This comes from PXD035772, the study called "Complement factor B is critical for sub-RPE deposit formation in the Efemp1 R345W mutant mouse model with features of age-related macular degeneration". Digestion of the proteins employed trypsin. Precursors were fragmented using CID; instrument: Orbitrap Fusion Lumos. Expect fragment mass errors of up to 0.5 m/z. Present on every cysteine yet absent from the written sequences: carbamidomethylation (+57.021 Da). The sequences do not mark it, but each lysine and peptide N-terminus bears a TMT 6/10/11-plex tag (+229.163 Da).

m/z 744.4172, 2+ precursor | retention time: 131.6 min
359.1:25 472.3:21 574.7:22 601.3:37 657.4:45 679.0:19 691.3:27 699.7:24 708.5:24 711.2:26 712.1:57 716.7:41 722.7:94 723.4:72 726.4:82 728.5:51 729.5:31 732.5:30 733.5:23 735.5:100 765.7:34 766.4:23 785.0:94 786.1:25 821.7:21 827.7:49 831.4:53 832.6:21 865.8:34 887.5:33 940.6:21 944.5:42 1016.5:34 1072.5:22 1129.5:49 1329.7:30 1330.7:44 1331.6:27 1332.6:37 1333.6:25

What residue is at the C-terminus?
Arginine (R).

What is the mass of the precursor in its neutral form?
Applying (m/z − 1.00728) × 2 yields 1486.820 Da.

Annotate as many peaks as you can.
y5 (657.4), y7 (887.5), y8 (1016.5), y9 (1129.5), b1 (359.1), b2 (472.3), b3 (601.3), b5 (831.4), b6 (944.5), b7 (1072.5), prec-H2O++ (735.5), b5 iso1 (832.6)

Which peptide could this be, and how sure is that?
ELETEIQQLR, 0.99

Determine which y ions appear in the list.
y5, y7, y8 and y9.

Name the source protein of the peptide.
Protein diaphanous homolog 2 (Diaph2, O70566), residues 526 to 535.